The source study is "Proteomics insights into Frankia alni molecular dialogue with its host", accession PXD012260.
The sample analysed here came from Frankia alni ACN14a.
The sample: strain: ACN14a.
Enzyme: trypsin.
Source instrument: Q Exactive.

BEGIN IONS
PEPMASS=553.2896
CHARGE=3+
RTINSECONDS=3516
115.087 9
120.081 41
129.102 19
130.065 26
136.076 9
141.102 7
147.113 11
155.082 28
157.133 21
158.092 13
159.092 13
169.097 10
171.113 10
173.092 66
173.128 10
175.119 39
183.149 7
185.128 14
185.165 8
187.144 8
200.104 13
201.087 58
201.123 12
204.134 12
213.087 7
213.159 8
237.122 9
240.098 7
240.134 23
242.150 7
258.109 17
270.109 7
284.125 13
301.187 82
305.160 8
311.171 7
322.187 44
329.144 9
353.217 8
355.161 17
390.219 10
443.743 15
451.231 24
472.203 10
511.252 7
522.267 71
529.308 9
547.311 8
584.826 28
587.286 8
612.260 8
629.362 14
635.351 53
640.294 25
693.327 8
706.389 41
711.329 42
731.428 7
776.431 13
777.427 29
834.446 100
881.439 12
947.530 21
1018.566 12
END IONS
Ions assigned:
120.081 → Imm-F
141.102 → int PA-CO
157.133 → int AI-CO
158.092 → y1-NH3
169.097 → int PA
171.113 → int IG
173.092 → a2
175.119 → y1
185.128 → int AI
200.104 → int GAA
201.087 → b2
213.087 → int DP
240.098 → b3-H2O
240.134 → int PAA
242.150 → int AIG
258.109 → b3
284.125 → int DPA
305.160 → y2-NH3
322.187 → y2
353.217 → int PAAI
355.161 → int DPAA
451.231 → y3
472.203 → b5
522.267 → y4
584.826 → y12-H2O²⁺
635.351 → y5
640.294 → b7
693.327 → b8-H2O
706.389 → y6
711.329 → b8
777.427 → y7
834.446 → y8
881.439 → b10
947.530 → y9
1018.566 → y10
Likeliest peptide: AEGVDPAAIGAALAEFR [near certain]
Mods: none
Elemental formula: C73H116N20O24
Precursor error: -0.1 ppm
Bonds covered: 13 of 16
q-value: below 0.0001
Source protein: UDP-N-acetylmuramoylalanine--D-glutamate ligase (murD, Q0RNP3)
Position in protein: 302-318
Protein's organism: Frankia alni
Measured neutral mass: 1656.847 Da